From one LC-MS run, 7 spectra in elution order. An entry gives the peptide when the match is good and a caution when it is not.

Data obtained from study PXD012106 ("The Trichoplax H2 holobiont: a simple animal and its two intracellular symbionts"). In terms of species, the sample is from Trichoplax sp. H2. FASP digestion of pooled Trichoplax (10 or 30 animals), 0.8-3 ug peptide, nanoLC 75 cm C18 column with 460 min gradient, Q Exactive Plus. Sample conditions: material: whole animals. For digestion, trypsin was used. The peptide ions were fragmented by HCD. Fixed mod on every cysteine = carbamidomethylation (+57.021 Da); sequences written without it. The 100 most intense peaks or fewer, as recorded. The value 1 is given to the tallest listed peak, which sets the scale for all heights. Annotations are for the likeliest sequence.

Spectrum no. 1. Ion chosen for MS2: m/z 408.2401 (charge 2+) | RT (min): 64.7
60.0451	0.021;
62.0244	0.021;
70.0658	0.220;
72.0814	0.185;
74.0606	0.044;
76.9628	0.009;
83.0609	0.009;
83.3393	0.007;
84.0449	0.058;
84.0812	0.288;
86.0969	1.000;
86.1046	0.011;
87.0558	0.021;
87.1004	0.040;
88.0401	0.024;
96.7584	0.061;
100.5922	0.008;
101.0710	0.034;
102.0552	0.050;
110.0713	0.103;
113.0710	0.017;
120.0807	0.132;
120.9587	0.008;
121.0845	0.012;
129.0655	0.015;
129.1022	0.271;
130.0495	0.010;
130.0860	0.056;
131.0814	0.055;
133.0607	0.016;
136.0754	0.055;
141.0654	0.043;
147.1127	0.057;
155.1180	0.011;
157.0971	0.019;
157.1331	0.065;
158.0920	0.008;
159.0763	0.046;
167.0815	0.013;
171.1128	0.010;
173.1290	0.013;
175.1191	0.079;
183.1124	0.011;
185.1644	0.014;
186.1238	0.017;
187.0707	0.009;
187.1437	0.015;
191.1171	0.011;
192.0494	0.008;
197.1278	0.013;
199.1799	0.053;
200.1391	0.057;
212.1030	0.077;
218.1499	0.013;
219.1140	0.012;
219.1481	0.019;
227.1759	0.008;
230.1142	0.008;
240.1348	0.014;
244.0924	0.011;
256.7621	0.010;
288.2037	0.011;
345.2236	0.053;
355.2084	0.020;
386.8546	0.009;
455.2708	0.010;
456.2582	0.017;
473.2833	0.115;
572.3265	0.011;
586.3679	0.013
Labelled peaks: 175.1191: y1 +R; 288.2037: y2 +L; 345.2236: y3 +G; 473.2833: y4 +Q; 586.3679: y5 +I; 159.0763: b2 +AS; 230.1142: b3 +A; 158.0920: y1-NH3; 455.2708: y4-H2O; 456.2582: y4-NH3; 141.0654: b2-H2O; 212.1030: b3-H2O; 131.0814: a2; 171.1128: internal GL; 60.0451: immonium S; 84.0449: immonium Q-NH3; 86.0969: immonium L/I; 101.0710: immonium Q; 87.1004: immonium L/I 13C
Suggested sequence: ASAIQGLR (confident, 99%)
Formula: C34H62N12O11

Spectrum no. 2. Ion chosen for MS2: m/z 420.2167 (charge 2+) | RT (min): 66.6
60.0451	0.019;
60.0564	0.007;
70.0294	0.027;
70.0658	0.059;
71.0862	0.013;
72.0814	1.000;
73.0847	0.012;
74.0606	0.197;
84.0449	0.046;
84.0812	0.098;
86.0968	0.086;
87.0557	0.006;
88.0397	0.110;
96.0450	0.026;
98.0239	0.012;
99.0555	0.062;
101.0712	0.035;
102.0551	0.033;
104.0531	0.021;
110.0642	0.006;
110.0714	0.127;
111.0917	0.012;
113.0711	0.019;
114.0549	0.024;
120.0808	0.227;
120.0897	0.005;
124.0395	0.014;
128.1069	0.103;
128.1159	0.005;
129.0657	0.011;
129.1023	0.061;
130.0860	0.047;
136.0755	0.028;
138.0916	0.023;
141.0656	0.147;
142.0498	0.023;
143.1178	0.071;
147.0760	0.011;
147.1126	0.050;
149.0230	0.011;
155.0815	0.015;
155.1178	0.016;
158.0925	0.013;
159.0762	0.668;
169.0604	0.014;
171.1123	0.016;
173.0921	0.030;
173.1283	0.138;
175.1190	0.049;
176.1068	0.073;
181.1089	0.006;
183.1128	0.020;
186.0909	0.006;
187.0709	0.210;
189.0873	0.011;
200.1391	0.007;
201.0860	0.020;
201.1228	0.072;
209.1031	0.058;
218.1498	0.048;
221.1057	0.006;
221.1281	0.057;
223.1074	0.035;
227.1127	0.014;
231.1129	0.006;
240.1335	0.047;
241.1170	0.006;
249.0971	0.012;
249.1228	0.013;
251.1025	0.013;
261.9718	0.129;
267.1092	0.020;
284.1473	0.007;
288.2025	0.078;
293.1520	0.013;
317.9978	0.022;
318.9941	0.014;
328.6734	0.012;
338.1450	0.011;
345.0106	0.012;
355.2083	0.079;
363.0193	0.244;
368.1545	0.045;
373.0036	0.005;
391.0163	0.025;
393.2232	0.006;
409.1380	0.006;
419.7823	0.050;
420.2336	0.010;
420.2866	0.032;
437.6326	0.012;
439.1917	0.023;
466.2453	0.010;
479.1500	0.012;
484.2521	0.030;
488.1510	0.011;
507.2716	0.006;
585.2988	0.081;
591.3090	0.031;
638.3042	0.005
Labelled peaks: 175.1190: y1 +R; 288.2025: y2 +L; 591.3090: y5 +STD; 249.1228: b2 +FT; 158.0925: y1-NH3; 231.1129: b2-H2O; 221.1281: a2; 60.0451: immonium S; 74.0606: immonium T; 86.0968: immonium L/I; 88.0397: immonium D; 120.0808: immonium F
Suggested sequence: FTSTDLR (leaning, 80%); alternatively another sequence or form (doubtful, 20%)

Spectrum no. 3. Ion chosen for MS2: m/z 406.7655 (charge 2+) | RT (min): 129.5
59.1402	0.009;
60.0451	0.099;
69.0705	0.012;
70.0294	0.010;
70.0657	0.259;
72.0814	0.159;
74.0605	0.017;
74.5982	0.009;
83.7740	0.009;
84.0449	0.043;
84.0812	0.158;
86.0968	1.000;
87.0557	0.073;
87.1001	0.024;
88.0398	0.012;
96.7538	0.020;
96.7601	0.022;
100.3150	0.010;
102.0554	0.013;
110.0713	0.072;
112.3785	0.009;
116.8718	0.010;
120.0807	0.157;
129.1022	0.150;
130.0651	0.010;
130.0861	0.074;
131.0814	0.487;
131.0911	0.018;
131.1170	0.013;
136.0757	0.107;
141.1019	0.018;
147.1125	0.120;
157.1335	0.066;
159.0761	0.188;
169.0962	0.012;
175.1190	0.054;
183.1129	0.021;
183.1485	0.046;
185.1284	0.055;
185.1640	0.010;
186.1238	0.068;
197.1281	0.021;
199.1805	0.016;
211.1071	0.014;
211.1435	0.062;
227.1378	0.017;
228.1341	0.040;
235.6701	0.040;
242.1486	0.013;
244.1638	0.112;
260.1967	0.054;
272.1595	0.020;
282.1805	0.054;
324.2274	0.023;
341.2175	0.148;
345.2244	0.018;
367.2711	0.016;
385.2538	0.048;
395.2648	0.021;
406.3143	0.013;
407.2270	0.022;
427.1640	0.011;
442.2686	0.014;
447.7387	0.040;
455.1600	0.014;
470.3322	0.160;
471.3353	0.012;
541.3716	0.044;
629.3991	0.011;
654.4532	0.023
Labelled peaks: 147.1125: y1 +K; 260.1967: y2 +I; 470.3322: y4 +PI; 235.6701: y4^2; 541.3716: y5 +A; 654.4532: y6 +L; 159.0761: b2 +SA; 272.1595: b3 +L; 129.1022: y1-H2O; 130.0861: y1-NH3; 60.0451: a1; 131.0814: a2; 244.1638: a3; 141.1019: internal AP-CO; 157.1335: internal AL-CO; 169.0962: internal AP; 183.1485: internal PI-CO; 185.1284: internal AL; 211.1435: internal PI; 282.1805: internal LAP; 324.2274: internal PII; 395.2648: internal LAPI; 70.0657: immonium P; 84.0812: immonium K-NH3; 86.0968: immonium L/I; 87.1001: immonium L/I 13C; 131.0911: y1-NH3 13C; 471.3353: y4 13C
Suggested sequence: SALAPIIK (confident, 99%)
Formula: C38H69N9O10

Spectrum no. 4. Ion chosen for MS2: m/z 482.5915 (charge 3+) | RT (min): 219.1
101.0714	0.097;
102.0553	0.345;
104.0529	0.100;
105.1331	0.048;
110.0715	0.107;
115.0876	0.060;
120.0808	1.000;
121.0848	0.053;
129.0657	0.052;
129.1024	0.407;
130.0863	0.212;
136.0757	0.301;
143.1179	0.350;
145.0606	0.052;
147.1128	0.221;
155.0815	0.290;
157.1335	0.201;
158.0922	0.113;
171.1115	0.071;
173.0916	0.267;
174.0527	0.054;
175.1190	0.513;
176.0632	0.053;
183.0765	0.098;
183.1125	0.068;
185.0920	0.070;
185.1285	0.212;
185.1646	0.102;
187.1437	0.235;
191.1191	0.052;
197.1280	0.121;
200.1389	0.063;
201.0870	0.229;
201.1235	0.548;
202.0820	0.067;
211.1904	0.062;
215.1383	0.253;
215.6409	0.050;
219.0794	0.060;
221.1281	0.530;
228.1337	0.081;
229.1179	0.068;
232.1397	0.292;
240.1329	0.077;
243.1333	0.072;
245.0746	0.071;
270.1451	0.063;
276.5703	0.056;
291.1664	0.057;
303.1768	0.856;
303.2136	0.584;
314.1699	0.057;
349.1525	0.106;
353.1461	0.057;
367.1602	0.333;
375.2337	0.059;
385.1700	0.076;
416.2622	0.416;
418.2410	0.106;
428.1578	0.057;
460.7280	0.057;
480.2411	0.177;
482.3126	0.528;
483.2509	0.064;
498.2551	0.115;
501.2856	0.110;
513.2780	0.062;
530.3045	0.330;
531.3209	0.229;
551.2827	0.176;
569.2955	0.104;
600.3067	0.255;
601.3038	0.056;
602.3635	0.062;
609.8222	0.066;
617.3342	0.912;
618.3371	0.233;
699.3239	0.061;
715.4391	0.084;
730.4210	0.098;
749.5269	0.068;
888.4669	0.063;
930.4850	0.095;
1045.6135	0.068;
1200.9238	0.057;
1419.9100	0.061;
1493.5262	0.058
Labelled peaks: 175.1190: y1 +R; 232.1397: y2 +G; 303.1768: y3 +A; 416.2622: y4 +L; 530.3045: y5 +N; 617.3342: y6 +S; 730.4210: y7 +I; 201.0870: b2 +EA; 158.0922: y1-NH3; 513.2780: y5-NH3; 600.3067: y6-NH3; 183.0765: b2-H2O; 385.1700: b4-H2O; 498.2551: b5-H2O; 569.2955: b6-H2O; 102.0553: a1; 173.0916: a2; 314.1699: internal LAE; 618.3371: y6 13C
Suggested sequence: EATTLAEISNLAGR (confident, 99%)
Formula: C60H104N18O23

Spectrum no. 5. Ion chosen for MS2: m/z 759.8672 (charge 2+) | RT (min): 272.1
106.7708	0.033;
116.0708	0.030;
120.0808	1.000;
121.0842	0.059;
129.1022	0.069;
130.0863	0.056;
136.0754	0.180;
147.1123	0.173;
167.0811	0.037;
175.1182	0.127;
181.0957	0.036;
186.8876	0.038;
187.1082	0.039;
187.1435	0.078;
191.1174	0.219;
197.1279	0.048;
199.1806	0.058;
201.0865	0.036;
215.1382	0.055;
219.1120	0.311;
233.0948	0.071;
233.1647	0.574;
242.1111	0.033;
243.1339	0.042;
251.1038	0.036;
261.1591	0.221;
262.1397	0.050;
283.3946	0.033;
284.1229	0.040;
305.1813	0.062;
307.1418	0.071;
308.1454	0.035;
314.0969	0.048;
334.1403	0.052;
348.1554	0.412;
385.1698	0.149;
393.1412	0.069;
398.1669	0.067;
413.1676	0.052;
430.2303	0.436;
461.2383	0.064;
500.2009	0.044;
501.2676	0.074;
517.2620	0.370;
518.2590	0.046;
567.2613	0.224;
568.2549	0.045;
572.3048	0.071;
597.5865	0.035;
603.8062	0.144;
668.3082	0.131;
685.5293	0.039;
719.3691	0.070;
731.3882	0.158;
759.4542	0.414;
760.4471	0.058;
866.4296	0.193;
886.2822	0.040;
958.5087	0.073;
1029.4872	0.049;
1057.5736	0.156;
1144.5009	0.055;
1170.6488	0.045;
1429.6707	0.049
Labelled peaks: 147.1123: y1 +K; 262.1397: y2 +D; 430.2303: y4 +PA; 501.2676: y5 +A; 572.3048: y6 +A; 719.3691: y7 +F; 866.4296: y8 +F; 1029.4872: y9 +Y; 261.1591: b2 +LF; 129.1022: y1-H2O; 130.0863: y1-NH3; 233.1647: a2; 284.1229: internal PAD; 393.1412: internal NDY; 120.0808: immonium F; 136.0754: immonium Y; 121.0842: immonium F 13C
Suggested sequence: LFNDYFFAAPADK (confident, 99%)
Formula: C74H99N15O20
Probably mixed in: FAEIVNLTLPDGTK, 2+, precursor 759.41. Ions: 219.1120: b2; 305.1813: y3; 348.1554: b3; 461.2383: b4; 517.2620: y5; 731.3882: y7

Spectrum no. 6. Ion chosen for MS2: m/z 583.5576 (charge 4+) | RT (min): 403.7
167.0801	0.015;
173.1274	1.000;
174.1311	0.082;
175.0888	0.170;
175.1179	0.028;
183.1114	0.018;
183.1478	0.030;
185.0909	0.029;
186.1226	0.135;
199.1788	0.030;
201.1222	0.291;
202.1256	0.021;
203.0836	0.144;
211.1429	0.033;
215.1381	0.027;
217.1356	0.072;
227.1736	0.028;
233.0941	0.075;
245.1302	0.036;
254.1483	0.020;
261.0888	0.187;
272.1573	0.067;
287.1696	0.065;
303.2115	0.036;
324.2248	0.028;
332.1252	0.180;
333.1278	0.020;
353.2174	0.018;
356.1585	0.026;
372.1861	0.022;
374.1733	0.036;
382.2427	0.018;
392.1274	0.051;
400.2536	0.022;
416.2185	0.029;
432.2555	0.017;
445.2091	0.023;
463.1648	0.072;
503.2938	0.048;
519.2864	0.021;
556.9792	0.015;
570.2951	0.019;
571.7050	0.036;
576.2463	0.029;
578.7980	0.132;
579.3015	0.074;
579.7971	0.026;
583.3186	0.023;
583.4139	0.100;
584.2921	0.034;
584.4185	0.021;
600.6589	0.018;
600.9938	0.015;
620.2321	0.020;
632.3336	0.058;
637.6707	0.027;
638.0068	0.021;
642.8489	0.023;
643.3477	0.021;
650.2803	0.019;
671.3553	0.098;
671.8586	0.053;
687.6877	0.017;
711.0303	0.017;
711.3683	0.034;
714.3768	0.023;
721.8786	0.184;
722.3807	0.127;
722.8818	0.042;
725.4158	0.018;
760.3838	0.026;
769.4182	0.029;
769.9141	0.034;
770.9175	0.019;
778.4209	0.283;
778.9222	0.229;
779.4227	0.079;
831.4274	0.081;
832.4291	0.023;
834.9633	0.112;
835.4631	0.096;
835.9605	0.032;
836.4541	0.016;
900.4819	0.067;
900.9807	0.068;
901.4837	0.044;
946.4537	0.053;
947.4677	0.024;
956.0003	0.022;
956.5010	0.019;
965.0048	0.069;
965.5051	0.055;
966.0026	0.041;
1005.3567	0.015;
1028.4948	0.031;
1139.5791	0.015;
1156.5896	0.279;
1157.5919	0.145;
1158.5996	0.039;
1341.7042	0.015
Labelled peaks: 303.2115: y2 +RK; 432.2555: y3 +E; 503.2938: y4 +A; 632.3336: y5 +E; 760.3838: y6 +Q; 831.4274: y7 +A; 416.2185: y7^2; 946.4537: y8 +D; 1156.5896: y10 +PI; 578.7980: y10^2; 642.8489: y11^2 +K; 1341.7042: y12 +G; 671.3553: y12^2; 721.8786: y13^2 +T; 778.4209: y14^2 +L; 519.2864: y14^3; 834.9633: y15^2 +I; 556.9792: y15^3; 900.4819: y16^2 +M; 600.6589: y16^3; 965.0048: y17^2 +E; 711.0303: y19^3 +AM; 201.1222: b2 +SL; 272.1573: b3 +A; 372.1861: y6-NH3^2; 769.4182: y14-H2O^2; 769.9141: y14-NH3^2; 956.0003: y17-H2O^2; 183.1114: b2-H2O; 254.1483: b3-H2O; 173.1274: a2; 175.0888: internal AM-CO; 183.1478: internal PI-CO; 186.1226: internal GK; 199.1788: internal IL-CO; 203.0836: internal AM; 211.1429: internal PI; 215.1381: internal LT; 217.1356: internal MI-CO; 227.1736: internal IL; 233.0941: internal ME-CO; 245.1302: internal MI; 261.0888: internal ME; 287.1696: internal TGK; 332.1252: internal AME; 374.1733: internal EMI; 392.1274: internal MEM; 400.2536: internal LTGK; 445.2091: internal LAME; 463.1648: internal AMEM; 174.1311: a2 13C; 202.1256: b2 13C; 333.1278: internal AME 13C; 579.3015: y10^2 13C; 600.9938: y16^3 13C; 643.3477: y11^2 13C; 671.8586: y12^2 13C; 711.3683: y19^3 13C; 722.3807: y13^2 13C; 722.8818: y13^2 13C2; 778.9222: y14^2 13C; 779.4227: y14^2 13C2; 832.4291: y7 13C; 835.4631: y15^2 13C; 835.9605: y15^2 13C2; 900.9807: y16^2 13C; 901.4837: y16^2 13C2; 956.5010: y17-H2O^2 13C; 965.5051: y17^2 13C; 966.0026: y17^2 13C2; 1157.5919: y10 13C; 1158.5996: y10 13C2
Suggested sequence: SLAMEMILTGKPIDAQEAERK (confident, 99%)
Formula: C99H171N27O33S2

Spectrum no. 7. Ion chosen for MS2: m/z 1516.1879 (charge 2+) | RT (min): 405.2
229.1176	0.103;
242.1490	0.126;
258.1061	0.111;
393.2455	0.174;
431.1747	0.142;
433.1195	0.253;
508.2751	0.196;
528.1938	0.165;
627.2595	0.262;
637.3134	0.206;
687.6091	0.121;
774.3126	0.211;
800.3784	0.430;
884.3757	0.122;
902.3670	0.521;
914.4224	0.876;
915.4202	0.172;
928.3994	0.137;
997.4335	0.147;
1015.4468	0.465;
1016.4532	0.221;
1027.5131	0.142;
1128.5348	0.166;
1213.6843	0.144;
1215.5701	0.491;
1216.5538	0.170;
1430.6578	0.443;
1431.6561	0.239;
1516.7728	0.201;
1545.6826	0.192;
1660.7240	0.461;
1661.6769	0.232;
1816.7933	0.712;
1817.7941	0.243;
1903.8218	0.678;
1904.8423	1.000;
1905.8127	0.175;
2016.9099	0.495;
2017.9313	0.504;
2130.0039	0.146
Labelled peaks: 393.2455: y3 +FVK; 508.2751: y4 +D; 637.3134: y5 +E; 800.3784: y6 +Y; 914.4224: y7 +N; 1027.5131: y8 +I; 1430.6578: y12; 1545.6826: y13 +D; 1660.7240: y14 +D; 1903.8218: y17 +SGV; 2016.9099: y18 +L; 2130.0039: y19 +L; 431.1747: b4; 774.3126: b7 +DVE; 902.3670: b8 +Q; 1015.4468: b9 +L; 1128.5348: b10 +L; 1215.5701: b11 +S; 1816.7933: b17; 528.1938: b5-H2O; 627.2595: b6-H2O; 997.4335: b9-H2O; 229.1176: internal VE; 242.1490: internal QL; 258.1061: internal EQ; 433.1195: internal SDDD; 915.4202: y7 13C; 1016.4532: b9 13C; 1431.6561: y12 13C; 1817.7941: b17 13C
Suggested sequence: LSDDDVEQLLSGVDDSQGMINYEDFVK (confident, 99%)
Formula: C129H199N31O51S